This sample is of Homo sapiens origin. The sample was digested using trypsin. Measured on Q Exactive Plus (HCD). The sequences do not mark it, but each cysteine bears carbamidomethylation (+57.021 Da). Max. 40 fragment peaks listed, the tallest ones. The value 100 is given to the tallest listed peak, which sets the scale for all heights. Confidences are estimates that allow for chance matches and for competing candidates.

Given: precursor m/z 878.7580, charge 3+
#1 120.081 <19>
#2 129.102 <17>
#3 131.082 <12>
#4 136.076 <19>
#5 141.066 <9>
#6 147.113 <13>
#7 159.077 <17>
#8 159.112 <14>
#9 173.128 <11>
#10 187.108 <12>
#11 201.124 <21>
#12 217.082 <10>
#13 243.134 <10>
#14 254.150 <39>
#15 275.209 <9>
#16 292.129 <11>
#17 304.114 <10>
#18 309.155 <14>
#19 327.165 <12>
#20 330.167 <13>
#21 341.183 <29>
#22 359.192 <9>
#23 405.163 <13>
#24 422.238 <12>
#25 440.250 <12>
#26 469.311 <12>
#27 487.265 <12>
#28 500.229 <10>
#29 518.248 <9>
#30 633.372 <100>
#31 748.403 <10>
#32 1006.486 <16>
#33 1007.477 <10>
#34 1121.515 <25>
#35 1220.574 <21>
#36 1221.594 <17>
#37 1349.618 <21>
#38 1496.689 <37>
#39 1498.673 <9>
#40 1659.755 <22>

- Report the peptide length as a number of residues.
  23 amino acid residues.

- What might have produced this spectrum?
  GTLSVTSSELYFEVDEEDPNFKK
Reliability: very high
Other possibilities: none

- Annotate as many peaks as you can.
  y5	633.37
b3-18	254.15
y12	1496.69
b4-18	341.18
y9	1121.52
y13	1659.76
y10	1220.57
internal-LS	201.12
y11	1349.62
immonium Y	136.08
immonium F	120.08
y1-18	129.10
b2	159.08
y8	1006.49
internal-SV-28	159.11
y1	147.11
internal-SEL	330.17
internal-TSSE	405.16
a2	131.08
internal-PNFK	487.27
b5-18	440.25
internal-SV	187.11
internal-LS-28	173.13
internal-SE	217.08
y6	748.40
internal-EL	243.13
internal-SSE	304.11
b4	359.19
y2	275.21
b2-18	141.07

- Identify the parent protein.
  Lipopolysaccharide-responsive and beige-like anchor protein (LRBA, P50851), residues 2095 to 2117.